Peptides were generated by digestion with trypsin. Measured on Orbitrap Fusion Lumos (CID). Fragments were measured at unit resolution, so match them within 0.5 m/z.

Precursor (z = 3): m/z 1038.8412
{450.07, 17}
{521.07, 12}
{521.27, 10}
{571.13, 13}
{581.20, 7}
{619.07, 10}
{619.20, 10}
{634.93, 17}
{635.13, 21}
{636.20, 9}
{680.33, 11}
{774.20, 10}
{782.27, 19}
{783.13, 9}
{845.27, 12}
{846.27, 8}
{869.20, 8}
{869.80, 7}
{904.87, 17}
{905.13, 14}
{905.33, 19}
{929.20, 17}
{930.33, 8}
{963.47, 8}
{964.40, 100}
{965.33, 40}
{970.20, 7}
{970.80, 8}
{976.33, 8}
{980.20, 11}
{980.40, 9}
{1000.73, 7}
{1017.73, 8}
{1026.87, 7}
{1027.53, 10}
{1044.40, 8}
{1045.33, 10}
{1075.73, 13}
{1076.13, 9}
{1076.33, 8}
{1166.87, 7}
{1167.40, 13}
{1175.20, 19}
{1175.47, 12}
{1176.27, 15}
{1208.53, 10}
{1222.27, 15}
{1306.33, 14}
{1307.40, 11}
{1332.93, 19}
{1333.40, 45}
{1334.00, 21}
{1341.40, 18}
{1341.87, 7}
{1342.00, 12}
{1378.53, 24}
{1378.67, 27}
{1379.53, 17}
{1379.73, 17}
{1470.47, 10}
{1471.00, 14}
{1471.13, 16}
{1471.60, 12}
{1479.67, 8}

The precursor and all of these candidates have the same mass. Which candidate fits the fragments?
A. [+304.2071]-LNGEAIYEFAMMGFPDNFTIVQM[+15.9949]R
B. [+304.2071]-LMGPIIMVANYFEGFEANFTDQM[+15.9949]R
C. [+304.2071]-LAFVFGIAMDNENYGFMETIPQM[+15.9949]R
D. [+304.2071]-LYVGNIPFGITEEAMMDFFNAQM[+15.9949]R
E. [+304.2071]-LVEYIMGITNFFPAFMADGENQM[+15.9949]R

D: [+304.2071]-LYVGNIPFGITEEAMMDFFNAQM[+15.9949]R.

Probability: 0.99
Ion assignments:
- b6, 964.40
- b21 2+, 1333.40
- b6 isotope, 965.33
- b10, 1378.67
- y5, 635.13
- b14 2+, 905.33
- y6, 782.27
- y9, 1175.20
- b10 isotope, 1379.53
- y7, 929.20
- y3, 450.07
- y10, 1306.33
- b23 2+, 1471.00
- y18 2+, 1075.73
- b18 2+, 1167.40
- y4, 521.07
- y10 isotope, 1307.40
- b3, 680.33
- b8, 1208.53
- y6 isotope, 783.13
- y5 isotope, 636.20
- b11, 1479.67
- b15 2+, 970.80
- y7 isotope, 930.33
- b16-H2O 2+, 1026.87
- b13 2+, 869.80
- b2, 581.20